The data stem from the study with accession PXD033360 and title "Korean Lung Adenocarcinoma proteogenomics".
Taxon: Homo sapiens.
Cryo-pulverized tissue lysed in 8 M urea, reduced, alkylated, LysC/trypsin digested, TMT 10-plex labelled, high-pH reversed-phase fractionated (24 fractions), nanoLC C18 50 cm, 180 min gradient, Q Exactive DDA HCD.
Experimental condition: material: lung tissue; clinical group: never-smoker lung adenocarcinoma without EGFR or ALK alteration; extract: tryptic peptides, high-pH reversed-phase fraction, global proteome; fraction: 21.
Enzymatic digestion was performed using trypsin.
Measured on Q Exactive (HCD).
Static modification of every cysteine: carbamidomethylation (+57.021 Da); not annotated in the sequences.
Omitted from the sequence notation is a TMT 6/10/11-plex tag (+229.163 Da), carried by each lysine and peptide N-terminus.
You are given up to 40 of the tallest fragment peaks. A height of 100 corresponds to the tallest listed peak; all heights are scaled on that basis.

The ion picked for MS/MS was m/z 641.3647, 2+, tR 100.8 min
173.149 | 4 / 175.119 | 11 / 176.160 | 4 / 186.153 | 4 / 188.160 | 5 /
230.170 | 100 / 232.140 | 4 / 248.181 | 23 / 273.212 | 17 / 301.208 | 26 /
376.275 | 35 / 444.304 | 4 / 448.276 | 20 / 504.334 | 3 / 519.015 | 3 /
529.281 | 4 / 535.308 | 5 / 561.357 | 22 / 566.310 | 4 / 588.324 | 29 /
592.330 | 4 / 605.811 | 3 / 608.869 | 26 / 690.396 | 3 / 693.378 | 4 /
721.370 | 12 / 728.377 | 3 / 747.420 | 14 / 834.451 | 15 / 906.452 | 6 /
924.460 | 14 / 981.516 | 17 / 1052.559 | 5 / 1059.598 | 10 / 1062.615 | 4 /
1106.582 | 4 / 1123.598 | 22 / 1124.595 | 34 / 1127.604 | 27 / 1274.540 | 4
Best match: AFSGEGQK (confidence 99%)
Calculated mass: 1280.7130 Da
Precursor error: +1.4 ppm
Matched intensity: 54%
Cleavages seen: 7 of 7
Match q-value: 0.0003
From protein: UBX domain-containing protein 2B (UBXN2B, Q14CS0)
Protein positions: 214-221
Measured neutral mass: 1280.715 Da
Fragment assignments: 230.170 (intact tag); 273.212 (a1); 301.208 (b1); 376.275 (y1); 448.276 (b2); 504.334 (y2); 535.308 (b3); 561.357 (y3); 592.330 (b4); 690.396 (y4); 693.378 (a5); 721.370 (b5); 747.420 (y5); 834.451 (y6); 906.452 (b7); 981.516 (y7)